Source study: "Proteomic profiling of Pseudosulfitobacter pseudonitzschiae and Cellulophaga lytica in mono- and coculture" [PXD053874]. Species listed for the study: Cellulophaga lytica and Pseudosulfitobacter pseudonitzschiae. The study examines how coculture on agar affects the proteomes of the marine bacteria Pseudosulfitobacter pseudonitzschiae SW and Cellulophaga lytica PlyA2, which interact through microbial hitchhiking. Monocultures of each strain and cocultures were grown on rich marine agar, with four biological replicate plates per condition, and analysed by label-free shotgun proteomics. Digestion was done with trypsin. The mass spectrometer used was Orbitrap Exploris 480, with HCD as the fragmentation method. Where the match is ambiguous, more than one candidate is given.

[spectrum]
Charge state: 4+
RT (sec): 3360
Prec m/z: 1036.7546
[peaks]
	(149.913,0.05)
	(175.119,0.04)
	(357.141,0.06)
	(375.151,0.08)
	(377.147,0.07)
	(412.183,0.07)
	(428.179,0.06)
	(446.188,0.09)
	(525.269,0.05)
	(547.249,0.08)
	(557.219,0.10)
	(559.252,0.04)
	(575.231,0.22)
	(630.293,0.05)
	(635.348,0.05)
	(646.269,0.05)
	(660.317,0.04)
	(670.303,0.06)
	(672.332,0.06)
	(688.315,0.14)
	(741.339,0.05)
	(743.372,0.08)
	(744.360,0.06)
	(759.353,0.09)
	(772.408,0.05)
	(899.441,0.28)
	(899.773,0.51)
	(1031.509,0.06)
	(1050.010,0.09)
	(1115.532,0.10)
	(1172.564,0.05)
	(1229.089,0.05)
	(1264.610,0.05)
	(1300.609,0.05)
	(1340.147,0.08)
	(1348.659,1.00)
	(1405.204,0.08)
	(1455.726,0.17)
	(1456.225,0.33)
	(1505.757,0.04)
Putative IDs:
1. ASDTAEIAFDNVTIPAANLMGEEGKGFSYIMQHFALER (90%)
Chemical formula: C183H279N47O59S2
Calculated monoisotopic mass: 4142.9718 Da
Error: +4.2 ppm
Backbone bonds with an ion: 16 of 37
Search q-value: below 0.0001
Source protein: Isovaleryl-CoA dehydrogenase (Celly_0535, F0RA41)
Protein's organism: Cellulophaga lytica
Peak annotations: 175.119 is y1; 635.348 is y5; 772.408 is y6; 1031.509 is y8; 1050.010 is y18^2+; 1115.532 is y19^2+; 1229.089 is y21^2+; 1264.610 is y22^2+; 1348.659 is y24^2+; 899.441 is y24^3+; 1405.204 is y25^2+; 1455.726 is y26^2+; 375.151 is b4; 446.188 is b5; 575.231 is b6; 688.315 is b7; 759.353 is b8; 1340.147 is y24-NH3^2+; 357.141 is b4-H2O; 428.179 is b5-H2O; 557.219 is b6-H2O; 670.303 is b7-H2O; 741.339 is b8-H2O; 660.317 is a7; 377.147 is int. FDN; 899.773 is y24^3+ isotope; 1456.225 is y26^2+ isotope